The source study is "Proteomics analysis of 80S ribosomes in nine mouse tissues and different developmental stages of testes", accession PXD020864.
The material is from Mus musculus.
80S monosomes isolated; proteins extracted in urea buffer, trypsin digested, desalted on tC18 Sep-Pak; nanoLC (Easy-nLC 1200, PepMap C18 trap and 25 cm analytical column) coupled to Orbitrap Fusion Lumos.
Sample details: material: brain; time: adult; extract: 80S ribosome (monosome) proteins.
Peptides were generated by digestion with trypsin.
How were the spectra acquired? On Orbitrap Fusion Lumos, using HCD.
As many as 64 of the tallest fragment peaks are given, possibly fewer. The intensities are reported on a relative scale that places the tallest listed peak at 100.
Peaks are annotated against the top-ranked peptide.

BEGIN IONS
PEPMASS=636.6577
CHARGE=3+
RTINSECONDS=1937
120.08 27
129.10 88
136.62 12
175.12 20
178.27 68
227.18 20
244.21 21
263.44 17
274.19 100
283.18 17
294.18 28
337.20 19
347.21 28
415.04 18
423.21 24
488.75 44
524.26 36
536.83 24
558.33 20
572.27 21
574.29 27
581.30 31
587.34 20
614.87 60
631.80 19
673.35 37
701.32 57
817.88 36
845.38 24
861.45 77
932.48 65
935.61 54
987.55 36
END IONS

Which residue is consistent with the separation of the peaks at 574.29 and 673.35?
That is a gap of 99.06, so it matches valine (V) (residue mass 99.07).

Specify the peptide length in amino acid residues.
17 residues long.

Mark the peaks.
ion	m/z
y(1) +R	175.12
y(2) +V	274.19
y(5) +QGD	574.29
y(6) +V	673.35
y(8) +ST	861.45
y(9) +A	932.48
b(5)	572.27
b(6) +E	701.32
b(8)²⁺ +KF	488.75
b(9)²⁺ +A	524.26
b(15)²⁺	817.88
int(KFA)	347.21
immonium F	120.08

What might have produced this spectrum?
TRENAEKFASTVQGDVR
How sure: almost certain

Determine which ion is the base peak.
The peak at m/z 274.19 comes from y(2), that is, the last 2 residues (VR), charge 1+.